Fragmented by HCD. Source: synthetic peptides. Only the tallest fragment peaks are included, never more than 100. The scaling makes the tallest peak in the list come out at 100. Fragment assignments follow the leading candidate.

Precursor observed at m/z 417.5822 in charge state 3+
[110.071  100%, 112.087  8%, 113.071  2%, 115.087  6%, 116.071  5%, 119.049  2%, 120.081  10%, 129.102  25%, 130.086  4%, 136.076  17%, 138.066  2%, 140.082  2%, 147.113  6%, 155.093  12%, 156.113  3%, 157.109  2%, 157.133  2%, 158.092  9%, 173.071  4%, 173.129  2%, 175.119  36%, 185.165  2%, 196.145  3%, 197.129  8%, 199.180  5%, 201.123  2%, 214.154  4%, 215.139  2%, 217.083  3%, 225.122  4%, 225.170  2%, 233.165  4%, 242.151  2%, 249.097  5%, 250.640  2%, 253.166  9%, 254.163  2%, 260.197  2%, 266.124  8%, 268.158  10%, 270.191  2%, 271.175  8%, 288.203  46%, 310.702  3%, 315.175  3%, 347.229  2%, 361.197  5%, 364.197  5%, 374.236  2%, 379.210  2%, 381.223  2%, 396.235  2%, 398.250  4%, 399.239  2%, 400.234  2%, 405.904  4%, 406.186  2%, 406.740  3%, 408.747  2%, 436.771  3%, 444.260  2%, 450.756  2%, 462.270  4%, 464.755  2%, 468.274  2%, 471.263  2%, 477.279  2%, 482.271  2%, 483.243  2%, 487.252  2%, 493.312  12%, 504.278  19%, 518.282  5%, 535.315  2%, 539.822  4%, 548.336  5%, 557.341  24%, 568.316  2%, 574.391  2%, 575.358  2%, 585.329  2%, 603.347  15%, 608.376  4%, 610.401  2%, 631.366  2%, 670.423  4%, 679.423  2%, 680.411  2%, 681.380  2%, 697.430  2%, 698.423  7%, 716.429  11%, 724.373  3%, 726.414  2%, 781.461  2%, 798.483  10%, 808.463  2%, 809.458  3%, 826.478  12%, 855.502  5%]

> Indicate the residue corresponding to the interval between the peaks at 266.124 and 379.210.
With a residue mass of 113.084, leucine or isoleucine (L/I) matches the gap of 113.086.

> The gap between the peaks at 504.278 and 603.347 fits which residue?
Measured gap 99.069 versus residue mass 99.068: a match to valine (V).

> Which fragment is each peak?
175.119 is y1; 288.203 is y2; 504.278 is y4; 603.347 is y5; 716.429 is y6; 436.771 is y7 2+; 493.312 is y8 2+; 557.341 is y9 2+; 266.124 is b2; 379.210 is b3; 535.315 is b4; 268.158 is b4 2+; 374.236 is b6 2+; 482.271 is b8 2+; 157.109 is y1-H2O; 158.092 is y1-NH3; 270.191 is y2-H2O; 271.175 is y2-NH3; 399.239 is y3-H2O; 487.252 is y4-NH3; 585.329 is y5-H2O; 698.423 is y6-H2O; 855.502 is y7-NH3; 548.336 is y9-H2O 2+; 249.097 is b2-NH3; 361.197 is b3-H2O; 518.282 is b4-NH3; 631.366 is b5-NH3; 408.747 is b7-H2O 2+; 214.154 is internal-QL-CO; 217.083 is internal-SE; 242.151 is internal-QL; 398.250 is internal-QLR; 110.071 is imm H; 112.087 is imm R-NH3

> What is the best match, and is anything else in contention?
- HQLRIVSEIR - 0.99

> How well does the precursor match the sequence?
Compared with the calculated m/z (417.5824), the error amounts to -0.6 ppm.

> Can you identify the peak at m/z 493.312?
At m/z 493.312 the ion is y8 2+, which denotes the last 8 residues (LRIVSEIR), charge 2+.